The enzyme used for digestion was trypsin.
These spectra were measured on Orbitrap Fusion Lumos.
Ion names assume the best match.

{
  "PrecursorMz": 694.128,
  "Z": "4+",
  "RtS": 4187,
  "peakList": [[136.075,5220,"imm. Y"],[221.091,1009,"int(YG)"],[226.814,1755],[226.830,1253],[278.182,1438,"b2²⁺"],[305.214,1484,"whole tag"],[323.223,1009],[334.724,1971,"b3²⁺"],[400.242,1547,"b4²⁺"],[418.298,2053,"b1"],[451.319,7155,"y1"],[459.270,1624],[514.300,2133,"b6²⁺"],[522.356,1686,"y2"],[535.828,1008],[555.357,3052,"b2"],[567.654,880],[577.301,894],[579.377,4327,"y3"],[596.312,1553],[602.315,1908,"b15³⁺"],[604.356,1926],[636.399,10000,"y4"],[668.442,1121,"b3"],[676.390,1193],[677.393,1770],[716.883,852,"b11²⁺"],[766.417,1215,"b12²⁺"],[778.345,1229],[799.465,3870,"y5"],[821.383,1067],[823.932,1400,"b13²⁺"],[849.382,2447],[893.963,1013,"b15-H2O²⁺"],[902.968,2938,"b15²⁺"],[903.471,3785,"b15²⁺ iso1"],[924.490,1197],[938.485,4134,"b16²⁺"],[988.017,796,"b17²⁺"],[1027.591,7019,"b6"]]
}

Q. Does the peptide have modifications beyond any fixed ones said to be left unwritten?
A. The answer is yes: a TMTpro tag on the N-terminus and a TMTpro tag on K22.

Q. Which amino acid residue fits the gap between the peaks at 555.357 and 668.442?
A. Measured gap 113.085 versus residue mass 113.084: a match to leucine or isoleucine (L/I).

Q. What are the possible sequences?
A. (+304.21)-LHIMLDPGHGGVDTGAVYGGAK(+304.21)
P(correct): 99%

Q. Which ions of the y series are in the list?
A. y1, y2, y3, y4 and y5.